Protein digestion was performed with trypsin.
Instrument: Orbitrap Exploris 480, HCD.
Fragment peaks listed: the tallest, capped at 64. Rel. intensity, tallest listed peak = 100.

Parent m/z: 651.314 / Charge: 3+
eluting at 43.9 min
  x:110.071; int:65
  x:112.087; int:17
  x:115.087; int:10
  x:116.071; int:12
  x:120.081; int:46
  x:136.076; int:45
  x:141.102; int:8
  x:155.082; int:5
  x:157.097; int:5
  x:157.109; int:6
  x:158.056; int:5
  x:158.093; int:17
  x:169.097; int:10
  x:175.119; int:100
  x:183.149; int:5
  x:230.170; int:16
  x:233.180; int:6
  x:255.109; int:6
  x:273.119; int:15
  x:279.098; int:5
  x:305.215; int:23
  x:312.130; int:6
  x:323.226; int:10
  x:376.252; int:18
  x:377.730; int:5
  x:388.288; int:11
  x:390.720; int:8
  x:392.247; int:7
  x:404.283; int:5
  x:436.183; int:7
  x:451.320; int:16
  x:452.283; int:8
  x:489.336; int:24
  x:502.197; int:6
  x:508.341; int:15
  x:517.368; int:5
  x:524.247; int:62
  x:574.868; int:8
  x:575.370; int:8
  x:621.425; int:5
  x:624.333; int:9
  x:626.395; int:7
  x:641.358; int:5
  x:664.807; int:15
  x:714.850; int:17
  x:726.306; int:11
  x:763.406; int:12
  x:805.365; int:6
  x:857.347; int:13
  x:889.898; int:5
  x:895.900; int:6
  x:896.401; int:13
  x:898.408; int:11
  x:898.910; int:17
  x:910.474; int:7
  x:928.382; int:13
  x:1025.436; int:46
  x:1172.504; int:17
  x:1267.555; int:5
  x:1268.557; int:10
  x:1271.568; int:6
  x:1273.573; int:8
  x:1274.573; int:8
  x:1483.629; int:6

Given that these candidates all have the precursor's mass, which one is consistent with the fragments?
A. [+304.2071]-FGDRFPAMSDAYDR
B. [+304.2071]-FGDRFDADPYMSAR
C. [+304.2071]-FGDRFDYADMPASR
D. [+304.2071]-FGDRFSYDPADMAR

Best fit: A
Matched b and y ions by option: 12 for A, 7 for B, 7 for C and 7 for D.

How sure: 99%
What each peak is: 175.119 [y1], 524.247 [y4], 120.081 [imm. F], 1025.436 [y9], 136.076 [imm. Y], 305.215 [intact tag], 714.850 [b10++], 112.087 [imm. R-NH3], 158.093 [y1-NH3], 1172.504 [y10], 273.119 [y2-NH3], 664.807 [y11++], 928.382 [y8], 857.347 [y7], 763.406 [b4-NH3], 726.306 [y6], 169.097 [internal-PA], 624.333 [b3], 390.720 [b4++], 452.283 [b1], 141.102 [internal-PA-CO], 910.474 [b5-NH3], 436.183 [y3-NH3], 502.197 [internal-PAMSD], 1483.629 [y13-NH3], 157.109 [y1-H2O], 279.098 [internal-YD]